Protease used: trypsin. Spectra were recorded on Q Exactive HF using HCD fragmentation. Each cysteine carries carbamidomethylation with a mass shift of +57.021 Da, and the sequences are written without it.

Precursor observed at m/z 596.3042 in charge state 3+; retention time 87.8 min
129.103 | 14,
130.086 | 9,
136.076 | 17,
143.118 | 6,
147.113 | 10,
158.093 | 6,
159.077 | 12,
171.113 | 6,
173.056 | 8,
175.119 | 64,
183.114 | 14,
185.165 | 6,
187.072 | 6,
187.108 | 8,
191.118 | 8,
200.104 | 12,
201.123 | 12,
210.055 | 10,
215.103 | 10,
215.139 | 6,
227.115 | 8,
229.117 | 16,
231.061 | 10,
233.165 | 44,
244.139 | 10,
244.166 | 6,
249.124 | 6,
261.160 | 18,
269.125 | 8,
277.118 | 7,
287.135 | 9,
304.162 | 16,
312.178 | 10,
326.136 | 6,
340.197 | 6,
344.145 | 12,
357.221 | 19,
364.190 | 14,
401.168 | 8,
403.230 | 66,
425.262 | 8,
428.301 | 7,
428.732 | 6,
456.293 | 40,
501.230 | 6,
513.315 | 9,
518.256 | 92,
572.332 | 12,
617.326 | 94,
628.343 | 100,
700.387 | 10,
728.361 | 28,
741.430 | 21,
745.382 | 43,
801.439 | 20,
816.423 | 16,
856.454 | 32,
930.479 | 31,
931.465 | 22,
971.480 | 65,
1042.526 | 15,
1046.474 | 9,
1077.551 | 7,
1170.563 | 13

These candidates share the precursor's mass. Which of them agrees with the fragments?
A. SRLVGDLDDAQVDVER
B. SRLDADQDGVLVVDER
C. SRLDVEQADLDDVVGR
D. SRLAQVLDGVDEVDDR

Chosen: A (SRLVGDLDDAQVDVER). Per candidate, the matched b and y ions number 19 for A, 7 for B, 3 for C and 3 for D.

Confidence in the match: very high, 99%
What each peak is:
158.093	y1-NH3
159.077	DA-CO internal
173.056	GD internal
175.119	y1
187.072	DA internal
187.108	VD-CO internal
200.104	AQ internal
201.123	DL-CO internal
215.103	VD internal
227.115	b2-NH3
229.117	DL internal
231.061	DD internal
244.139	b2
287.135	y2-NH3
304.162	y2
340.197	b3-NH3
344.145	DLD internal
357.221	b3
364.190	y6-H2O²⁺
401.168	GDLD internal
403.230	y3
428.301	a4
428.732	b8²⁺
456.293	b4
501.230	y4-NH3
513.315	b5
518.256	y4
617.326	y5
628.343	b6
728.361	y6-NH3
741.430	b7
745.382	y6
816.423	y7
856.454	b8
971.480	b9
1042.526	b10
1046.474	y9
1170.563	b11